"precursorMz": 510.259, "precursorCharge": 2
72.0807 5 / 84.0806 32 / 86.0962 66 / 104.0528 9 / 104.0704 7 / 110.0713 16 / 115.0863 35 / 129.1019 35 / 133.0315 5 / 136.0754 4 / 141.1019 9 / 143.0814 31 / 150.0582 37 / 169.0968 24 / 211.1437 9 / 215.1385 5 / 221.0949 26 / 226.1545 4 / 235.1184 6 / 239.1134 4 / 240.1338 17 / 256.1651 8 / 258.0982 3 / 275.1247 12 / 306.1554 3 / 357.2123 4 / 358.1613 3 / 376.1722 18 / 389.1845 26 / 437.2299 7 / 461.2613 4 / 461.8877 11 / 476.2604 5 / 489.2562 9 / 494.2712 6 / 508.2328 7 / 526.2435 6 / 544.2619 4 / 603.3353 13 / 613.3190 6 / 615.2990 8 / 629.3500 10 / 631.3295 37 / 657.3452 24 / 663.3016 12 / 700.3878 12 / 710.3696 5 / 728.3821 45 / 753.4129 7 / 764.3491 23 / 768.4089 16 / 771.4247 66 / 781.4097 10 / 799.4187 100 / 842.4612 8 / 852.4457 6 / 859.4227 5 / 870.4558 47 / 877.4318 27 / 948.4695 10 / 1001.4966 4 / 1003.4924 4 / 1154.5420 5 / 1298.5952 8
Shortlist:
* AALTHHPAAM - 99%
Matched intensity: 79%
Bonds covered: 9 of 9
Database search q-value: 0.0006
Taxon: Homo sapiens
Peak assignments:
150.06	y1
221.09	y2
389.18	y4
526.24	y5
663.30	y6
764.35	y7
877.43	y8
948.47	y9
143.08	b2
256.17	b3
357.21	b4
494.27	b5
631.33	b6
728.38	b7
799.42	b8
870.46	b9
859.42	y8-H2O
476.26	b5-H2O
613.32	b6-H2O
710.37	b7-H2O
781.41	b8-H2O
852.45	b9-H2O
115.09	a2
603.34	a6
700.39	a7
771.42	a8
842.46	a9
141.10	int PA-CO
169.10	int PA
215.14	int LT
235.12	int HP
239.11	int TH
240.13	int PAA
275.12	int HH
306.16	int HPA
358.16	int THH-H2O
376.17	int THH
489.26	int LTHH
86.10	immonium L/I
104.05	immonium M
110.07	immonium H

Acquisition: The study covers Homo sapiens and Human immunodeficiency virus 1. The sample: strain: CD4.221-C*12:02; material: B lymphoblastoid cells; treatment: HIV-1 NL4-3 infection; genotype: virus wild type; time: 3 days post infection; extract: HLA class I peptides (W6/32 immunoprecipitation); fraction: odd fraction pool. No protease was added before measurement. Analysis was carried out on Q Exactive HF.